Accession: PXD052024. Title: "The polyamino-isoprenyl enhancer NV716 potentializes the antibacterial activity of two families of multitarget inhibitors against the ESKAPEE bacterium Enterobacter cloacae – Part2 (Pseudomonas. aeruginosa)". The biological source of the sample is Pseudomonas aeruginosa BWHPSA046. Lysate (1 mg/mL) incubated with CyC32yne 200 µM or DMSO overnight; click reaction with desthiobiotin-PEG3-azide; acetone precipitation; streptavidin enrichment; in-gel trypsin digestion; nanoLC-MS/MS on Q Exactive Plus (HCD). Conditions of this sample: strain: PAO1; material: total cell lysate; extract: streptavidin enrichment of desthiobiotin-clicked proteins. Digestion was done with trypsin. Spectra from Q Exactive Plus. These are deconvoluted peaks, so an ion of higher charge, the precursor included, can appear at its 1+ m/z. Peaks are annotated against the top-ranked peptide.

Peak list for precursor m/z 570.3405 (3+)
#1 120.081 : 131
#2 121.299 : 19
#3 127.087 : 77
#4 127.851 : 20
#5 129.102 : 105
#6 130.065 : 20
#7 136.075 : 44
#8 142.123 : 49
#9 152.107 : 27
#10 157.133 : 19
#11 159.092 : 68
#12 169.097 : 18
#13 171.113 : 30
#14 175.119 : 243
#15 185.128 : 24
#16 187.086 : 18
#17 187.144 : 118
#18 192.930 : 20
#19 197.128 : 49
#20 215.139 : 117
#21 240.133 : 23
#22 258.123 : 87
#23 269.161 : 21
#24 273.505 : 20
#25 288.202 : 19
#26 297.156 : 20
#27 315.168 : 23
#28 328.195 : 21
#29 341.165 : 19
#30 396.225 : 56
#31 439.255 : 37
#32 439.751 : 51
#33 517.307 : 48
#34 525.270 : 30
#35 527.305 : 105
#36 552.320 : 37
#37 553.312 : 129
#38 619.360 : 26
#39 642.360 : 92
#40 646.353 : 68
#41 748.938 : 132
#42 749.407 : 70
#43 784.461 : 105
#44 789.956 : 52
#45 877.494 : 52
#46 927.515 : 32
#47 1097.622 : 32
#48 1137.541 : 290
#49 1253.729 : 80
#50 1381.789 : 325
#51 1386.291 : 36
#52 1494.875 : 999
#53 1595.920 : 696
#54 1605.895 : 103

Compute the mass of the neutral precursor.
1708.000 Da = 3 × (m/z − 1.00728).

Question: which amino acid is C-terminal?
Arginine, i.e. R.

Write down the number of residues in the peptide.
A total of 14 residues.

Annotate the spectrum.
y1 = 175.119 | a2 = 187.144 | b2-H2O = 197.128 | b2 = 215.139 | y2 = 288.202 | y5-NH3(2+) = 315.168 | b4-NH3 = 439.255 | y4 = 517.307 | y5 = 646.353 | y13-NH3(2+) = 789.956 | y9 = 1097.622 | y10 = 1253.729 | y11 = 1381.789 | y12 = 1494.875 | y13 = 1595.920

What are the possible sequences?
LTLQRPQILETQLR
Match confidence: 0.99

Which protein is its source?
phosphoenolpyruvate--protein phosphotransferase (ptsP, A0A6B1Y1K9), residues 754 to 767 (other genes whose proteins hold it: 5).